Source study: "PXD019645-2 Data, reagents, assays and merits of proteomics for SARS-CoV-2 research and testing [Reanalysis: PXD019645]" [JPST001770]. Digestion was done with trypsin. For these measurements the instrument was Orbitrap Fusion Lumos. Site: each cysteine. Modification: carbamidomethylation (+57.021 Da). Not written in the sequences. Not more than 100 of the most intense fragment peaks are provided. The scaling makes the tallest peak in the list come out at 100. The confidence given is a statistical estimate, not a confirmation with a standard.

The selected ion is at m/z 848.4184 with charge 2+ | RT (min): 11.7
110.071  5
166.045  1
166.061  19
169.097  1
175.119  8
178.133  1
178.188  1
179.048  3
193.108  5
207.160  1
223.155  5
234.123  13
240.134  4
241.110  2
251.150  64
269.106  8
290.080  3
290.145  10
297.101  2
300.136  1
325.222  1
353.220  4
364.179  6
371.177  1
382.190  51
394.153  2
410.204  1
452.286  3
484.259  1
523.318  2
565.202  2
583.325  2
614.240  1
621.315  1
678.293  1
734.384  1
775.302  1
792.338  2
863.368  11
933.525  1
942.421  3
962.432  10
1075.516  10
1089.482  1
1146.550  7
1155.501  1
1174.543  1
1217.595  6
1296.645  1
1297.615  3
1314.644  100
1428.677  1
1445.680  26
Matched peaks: 1314.64 -> y12, 251.15 -> b2, 382.19 -> b3, 1445.68 -> y13, 863.37 -> y7, 1075.52 -> y9, 962.43 -> y8, 290.15 -> y2, 269.11 -> internal HM, 175.12 -> y1, 1146.55 -> y10, 364.18 -> b3-18, 1217.60 -> y11, 223.16 -> a2, 110.07 -> H immonium, 353.22 -> internal PAAL, 240.13 -> internal PAA, 1297.62 -> y12-17, 452.29 -> internal PAALV, 241.11 -> internal HM-28, 565.20 -> y4, 523.32 -> internal PAALVA, 621.32 -> b6, 678.29 -> y5, 169.10 -> internal PA, 300.14 -> internal MPA, 775.30 -> y6-17, 1296.65 -> y12-18
Sequences that fit:
* IHMPAALVANLCDDR: 0.99
Modifications: only the fixed ones; Calculated monoisotopic mass: 1694.8232 Da; Mass error: -0.6 ppm; Bonds covered: 11 of 14; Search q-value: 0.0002; Observed mass: 1694.822 Da; Order not shown by the fragments: I1-H2, A9-N10, C12-D13